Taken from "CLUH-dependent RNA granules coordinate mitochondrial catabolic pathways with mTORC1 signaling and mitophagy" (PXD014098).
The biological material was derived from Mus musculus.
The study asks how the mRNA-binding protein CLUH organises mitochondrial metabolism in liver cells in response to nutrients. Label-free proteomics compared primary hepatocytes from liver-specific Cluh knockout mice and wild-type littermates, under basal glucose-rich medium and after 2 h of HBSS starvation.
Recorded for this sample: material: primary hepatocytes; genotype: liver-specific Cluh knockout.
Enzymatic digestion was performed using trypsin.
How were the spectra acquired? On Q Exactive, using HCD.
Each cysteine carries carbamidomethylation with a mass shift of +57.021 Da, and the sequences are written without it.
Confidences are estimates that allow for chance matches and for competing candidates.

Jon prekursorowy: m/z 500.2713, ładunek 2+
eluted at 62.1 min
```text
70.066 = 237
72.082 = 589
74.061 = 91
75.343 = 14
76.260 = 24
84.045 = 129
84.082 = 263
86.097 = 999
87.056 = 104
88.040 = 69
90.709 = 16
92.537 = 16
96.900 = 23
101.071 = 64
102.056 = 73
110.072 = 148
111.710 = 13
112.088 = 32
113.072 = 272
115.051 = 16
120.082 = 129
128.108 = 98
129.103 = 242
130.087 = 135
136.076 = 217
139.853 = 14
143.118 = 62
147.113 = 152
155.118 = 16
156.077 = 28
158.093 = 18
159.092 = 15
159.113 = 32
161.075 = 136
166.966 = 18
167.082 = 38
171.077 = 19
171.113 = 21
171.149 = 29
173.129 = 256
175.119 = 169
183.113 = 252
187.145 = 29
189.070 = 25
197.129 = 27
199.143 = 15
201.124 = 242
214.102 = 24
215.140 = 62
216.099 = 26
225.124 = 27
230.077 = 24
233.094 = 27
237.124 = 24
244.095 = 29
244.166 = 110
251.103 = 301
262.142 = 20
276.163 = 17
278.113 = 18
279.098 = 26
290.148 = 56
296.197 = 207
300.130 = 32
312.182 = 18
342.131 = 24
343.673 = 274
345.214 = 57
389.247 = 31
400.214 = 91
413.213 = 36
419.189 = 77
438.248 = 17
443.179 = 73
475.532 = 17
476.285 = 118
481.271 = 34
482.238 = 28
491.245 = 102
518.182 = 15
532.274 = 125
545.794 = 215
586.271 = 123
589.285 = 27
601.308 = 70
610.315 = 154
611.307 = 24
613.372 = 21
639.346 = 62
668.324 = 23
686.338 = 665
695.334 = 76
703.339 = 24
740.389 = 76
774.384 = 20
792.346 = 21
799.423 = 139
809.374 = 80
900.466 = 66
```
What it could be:
  VTLPEDTPK: confident, 99%
Modified residues: none
Molecular formula: C44H74N10O16
Bonds covered: 7 of 8
Observed mass: 998.528 Da
Stretches of unproven order: E5-D6
Matched peaks: imm P at 70.07; imm V at 72.08; imm T at 74.06; imm E-H2O at 84.05; imm K-NH3 at 84.08; imm L/I at 86.10; imm D at 88.04; imm E at 102.06; y1-H2O at 129.10; y1-NH3 at 130.09; y1 at 147.11; a2 at 173.13; b2-H2O at 183.11; internal TL-CO at 187.15; internal TL-H2O at 197.13; b2 at 201.12; internal TL at 215.14; y2 at 244.17; b3-H2O at 296.20; internal PED at 342.13; y6^2 at 343.67; y3 at 345.21; y7^2 at 400.21; internal PEDT at 443.18; y5 at 589.29; y6-H2O at 668.32; y6 at 686.34; y7 at 799.42; y8 at 900.47